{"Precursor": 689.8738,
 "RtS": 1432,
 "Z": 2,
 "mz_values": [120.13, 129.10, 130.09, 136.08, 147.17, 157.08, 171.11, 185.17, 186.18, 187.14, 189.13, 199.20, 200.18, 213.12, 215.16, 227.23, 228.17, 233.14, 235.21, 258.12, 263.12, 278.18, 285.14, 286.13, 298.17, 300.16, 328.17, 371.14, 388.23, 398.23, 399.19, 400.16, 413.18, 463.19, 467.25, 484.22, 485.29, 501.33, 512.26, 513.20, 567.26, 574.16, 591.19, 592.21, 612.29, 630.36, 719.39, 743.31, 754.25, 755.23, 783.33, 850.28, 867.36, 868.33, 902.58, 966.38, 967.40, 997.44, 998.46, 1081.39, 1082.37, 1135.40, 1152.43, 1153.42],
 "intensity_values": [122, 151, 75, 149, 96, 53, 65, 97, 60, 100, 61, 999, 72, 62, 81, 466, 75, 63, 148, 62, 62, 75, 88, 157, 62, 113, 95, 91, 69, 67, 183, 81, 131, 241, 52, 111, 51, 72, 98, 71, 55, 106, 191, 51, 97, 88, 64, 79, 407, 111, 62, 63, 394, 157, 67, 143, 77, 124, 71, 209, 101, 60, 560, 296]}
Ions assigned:
mz,ion
129.10,y1-H2O
136.08,imm Y
147.17,y1
199.20,a2
227.23,b2
278.18,y2
298.17,b3
388.23,y3-H2O
413.18,b4
463.19,y4
484.22,a5
512.26,b5
574.16,y5-NH3
591.19,y5
592.21,y5 iso1
754.25,y6
755.23,y6 iso1
850.28,y7-NH3
867.36,y7
868.33,y7 iso1
966.38,y8
967.40,y8 iso1
1081.39,y9
1082.37,y9 iso1
1135.40,y10-NH3
1152.43,y10
1153.42,y10 iso1
Sequence: IIADVLYQGQMK (prob. 0.99)
Elemental formula: C62H103N15O18S | Calculated monoisotopic mass: 1377.7326 Da | Measured neutral mass: 1377.733 Da | Order not fixed by the main ion series: G9-Q10

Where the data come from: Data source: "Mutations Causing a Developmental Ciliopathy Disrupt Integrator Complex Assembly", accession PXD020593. Organisms in this study: Drosophila melanogaster and Homo sapiens. Sample details: strain: S2. The sample was digested using trypsin. Spectra were acquired on Orbitrap Fusion. The fragment scans are low resolution (about ±0.5 m/z).